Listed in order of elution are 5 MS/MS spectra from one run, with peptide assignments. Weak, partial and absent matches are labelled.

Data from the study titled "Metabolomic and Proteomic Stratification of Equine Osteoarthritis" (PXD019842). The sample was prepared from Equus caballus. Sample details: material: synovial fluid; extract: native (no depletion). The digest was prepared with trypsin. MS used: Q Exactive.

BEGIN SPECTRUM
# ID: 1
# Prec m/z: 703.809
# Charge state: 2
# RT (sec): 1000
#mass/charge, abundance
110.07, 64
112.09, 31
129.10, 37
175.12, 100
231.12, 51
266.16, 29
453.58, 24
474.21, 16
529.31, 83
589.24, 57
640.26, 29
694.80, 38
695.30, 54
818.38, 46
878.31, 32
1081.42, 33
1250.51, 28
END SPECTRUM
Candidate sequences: {"KHGEDC[+57.0215]EPAVSR + a sodium ion in place of a proton (+21.982 Da) (site open)": "40%", "other": "60%"}
Assignments: {"110.07": "imm H", "112.09": "imm R-NH3", "175.12": "y1", "266.16": "b2", "474.21": "b4", "529.31": "y5", "589.24": "b5", "694.80": "precursor-H2O++", "695.30": "precursor-NH3++", "818.38": "y7", "878.31": "b7"}

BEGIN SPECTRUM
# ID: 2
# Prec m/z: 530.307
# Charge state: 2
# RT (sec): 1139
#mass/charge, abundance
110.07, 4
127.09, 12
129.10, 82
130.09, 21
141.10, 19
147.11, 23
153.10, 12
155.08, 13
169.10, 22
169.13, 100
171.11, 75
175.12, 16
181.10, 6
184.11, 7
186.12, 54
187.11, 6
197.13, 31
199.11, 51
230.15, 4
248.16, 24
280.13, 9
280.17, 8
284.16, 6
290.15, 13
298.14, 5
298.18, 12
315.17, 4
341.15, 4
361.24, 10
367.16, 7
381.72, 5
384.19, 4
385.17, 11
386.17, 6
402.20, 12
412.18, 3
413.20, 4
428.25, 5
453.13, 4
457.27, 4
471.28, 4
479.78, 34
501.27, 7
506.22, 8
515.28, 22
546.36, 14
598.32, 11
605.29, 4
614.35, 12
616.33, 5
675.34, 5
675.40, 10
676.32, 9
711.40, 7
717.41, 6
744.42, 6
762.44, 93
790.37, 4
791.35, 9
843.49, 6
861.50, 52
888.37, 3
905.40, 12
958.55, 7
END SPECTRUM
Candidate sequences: {"TPVSEK[+57.0215]ITK": "75%", "other": "25%"}
Assignments: {"129.10": "y1-H2O", "130.09": "y1-NH3", "147.11": "y1", "169.10": "internal VS-H2O", "169.13": "internal PV-CO", "171.11": "a2", "181.10": "b2-H2O", "187.11": "internal VS", "197.13": "internal PV", "199.11": "b2", "230.15": "y2-H2O", "248.16": "y2", "280.17": "b3-H2O", "284.16": "internal PVS", "298.18": "b3", "315.17": "internal EK[+57.0215]", "361.24": "y3", "381.72": "y6++", "384.19": "internal SEK[+57.0215]-H2O", "402.20": "internal SEK[+57.0215]", "413.20": "internal PVSE", "428.25": "internal EK[+57.0215]I", "479.78": "y8++", "501.27": "internal VSEK[+57.0215]", "515.28": "internal SEK[+57.0215]I", "546.36": "y4", "598.32": "internal PVSEK[+57.0215]", "675.40": "y5", "711.40": "internal PVSEK[+57.0215]I", "744.42": "y6-H2O", "762.44": "y6", "843.49": "y7-H2O", "861.50": "y7", "958.55": "y8"}

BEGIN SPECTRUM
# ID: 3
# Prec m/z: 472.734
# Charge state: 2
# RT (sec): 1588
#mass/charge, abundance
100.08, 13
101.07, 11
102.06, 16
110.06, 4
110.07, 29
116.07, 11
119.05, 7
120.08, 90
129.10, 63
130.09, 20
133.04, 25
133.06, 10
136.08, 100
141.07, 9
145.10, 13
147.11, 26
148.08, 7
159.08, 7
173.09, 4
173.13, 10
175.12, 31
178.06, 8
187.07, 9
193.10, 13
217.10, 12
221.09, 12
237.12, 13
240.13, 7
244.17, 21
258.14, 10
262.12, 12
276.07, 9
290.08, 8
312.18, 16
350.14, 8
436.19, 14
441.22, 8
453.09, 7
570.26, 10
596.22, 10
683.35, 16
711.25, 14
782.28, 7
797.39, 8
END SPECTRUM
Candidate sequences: {"FNLEEHR": "99%"}
Calculated monoisotopic mass: 943.4512 Da
Stretches of unproven order: none
Assignments: {"102.06": "imm E", "110.07": "imm H", "120.08": "imm F", "175.12": "y1", "262.12": "b2", "312.18": "y2", "441.22": "y3", "570.26": "y4", "683.35": "y5", "797.39": "y6"}

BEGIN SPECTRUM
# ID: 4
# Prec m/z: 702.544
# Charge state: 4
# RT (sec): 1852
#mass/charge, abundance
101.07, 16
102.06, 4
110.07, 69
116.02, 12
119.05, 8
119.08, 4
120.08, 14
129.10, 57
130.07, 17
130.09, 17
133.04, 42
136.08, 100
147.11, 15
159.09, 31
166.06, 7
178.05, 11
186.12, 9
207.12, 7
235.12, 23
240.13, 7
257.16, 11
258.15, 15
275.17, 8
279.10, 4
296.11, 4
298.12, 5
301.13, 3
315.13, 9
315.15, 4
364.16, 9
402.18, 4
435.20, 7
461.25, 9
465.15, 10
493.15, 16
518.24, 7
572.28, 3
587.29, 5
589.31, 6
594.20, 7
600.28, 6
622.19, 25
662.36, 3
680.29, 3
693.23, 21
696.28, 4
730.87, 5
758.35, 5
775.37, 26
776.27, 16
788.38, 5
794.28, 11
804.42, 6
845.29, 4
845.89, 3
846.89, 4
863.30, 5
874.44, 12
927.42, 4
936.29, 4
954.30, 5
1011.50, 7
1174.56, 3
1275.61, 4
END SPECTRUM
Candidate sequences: {"C[+39.9949]DPHEATC[+57.0215]YDDGKTYHVGEQWQK": "70%", "other": "30%"}
Assignments: {"101.07": "imm Q", "102.06": "imm E", "110.07": "imm H", "116.02": "a1", "129.10": "y1-H2O", "130.09": "y1-NH3", "133.04": "imm C(cam)", "136.08": "imm Y", "147.11": "y1", "159.09": "imm W", "186.12": "internal GK", "207.12": "internal PH-CO", "235.12": "internal PH", "257.16": "y2-H2O", "258.15": "y2-NH3", "275.17": "y2", "279.10": "internal YD", "301.13": "internal YH", "315.13": "internal GEQ", "315.15": "internal QW", "364.16": "internal PHE", "402.18": "internal TYH", "435.20": "internal PHEA", "461.25": "y3", "465.15": "a4", "493.15": "b4", "572.28": "y4-NH3", "589.31": "y4", "594.20": "a5", "622.19": "b5", "693.23": "b6", "696.28": "internal PHEATC[+57.0215]", "730.87": "y12++", "758.35": "y6-NH3", "775.37": "y6", "776.27": "b7-H2O", "788.38": "y13++", "794.28": "b7", "845.89": "y14++", "874.44": "y7", "927.42": "y15++", "936.29": "b8-H2O", "954.30": "b8", "1011.50": "y8", "1174.56": "y9", "1275.61": "y10"}

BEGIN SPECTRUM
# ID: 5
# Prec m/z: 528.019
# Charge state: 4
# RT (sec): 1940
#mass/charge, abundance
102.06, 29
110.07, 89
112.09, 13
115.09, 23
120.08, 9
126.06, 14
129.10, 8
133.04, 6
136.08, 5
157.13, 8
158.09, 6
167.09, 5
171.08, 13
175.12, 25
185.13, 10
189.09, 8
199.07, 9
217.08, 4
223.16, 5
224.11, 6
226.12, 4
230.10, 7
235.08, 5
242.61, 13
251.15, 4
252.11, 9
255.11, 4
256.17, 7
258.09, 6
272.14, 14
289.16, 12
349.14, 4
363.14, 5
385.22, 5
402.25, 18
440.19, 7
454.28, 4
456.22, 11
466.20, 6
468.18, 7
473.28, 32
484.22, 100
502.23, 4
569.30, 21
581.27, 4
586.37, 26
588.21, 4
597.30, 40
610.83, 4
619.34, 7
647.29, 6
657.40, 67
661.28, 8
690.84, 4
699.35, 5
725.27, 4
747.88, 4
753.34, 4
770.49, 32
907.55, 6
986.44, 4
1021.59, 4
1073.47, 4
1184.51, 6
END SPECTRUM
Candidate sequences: {"ESERLPC[+57.0215]SENHLALALNR": "99%"}
Calculated monoisotopic mass: 2108.0433 Da
Stretches of unproven order: E1-S2, E3-R4, S8-E9
Assignments: {"102.06": "a1", "110.07": "imm H", "112.09": "imm R-NH3", "133.04": "imm C(cam)", "157.13": "internal LA-CO", "158.09": "y1-NH3", "175.12": "y1", "185.13": "internal LA", "189.09": "a2", "199.07": "b2-H2O", "217.08": "b2", "223.16": "internal HL-CO", "224.11": "internal NH-CO", "230.10": "internal PC[+57.0215]-CO", "242.61": "b4-H2O++", "251.15": "internal HL", "252.11": "internal NH", "256.17": "internal ALA", "258.09": "internal PC[+57.0215]", "272.14": "y2-NH3", "289.16": "y2", "385.22": "y3-NH3", "402.25": "y3", "454.28": "y8++", "468.18": "internal SENH", "473.28": "y4", "484.22": "b4-H2O", "502.23": "b4", "586.37": "y5", "588.21": "internal PC[+57.0215]SEN", "597.30": "b5-H2O", "610.83": "y11-NH3++", "619.34": "y11++", "657.40": "y6", "661.28": "b11-H2O++", "690.84": "y12-NH3++", "699.35": "y12++", "725.27": "internal PC[+57.0215]SENH", "747.88": "y13++", "753.34": "b13-H2O++", "770.49": "y7", "907.55": "y8", "1021.59": "y9", "1184.51": "b10-H2O"}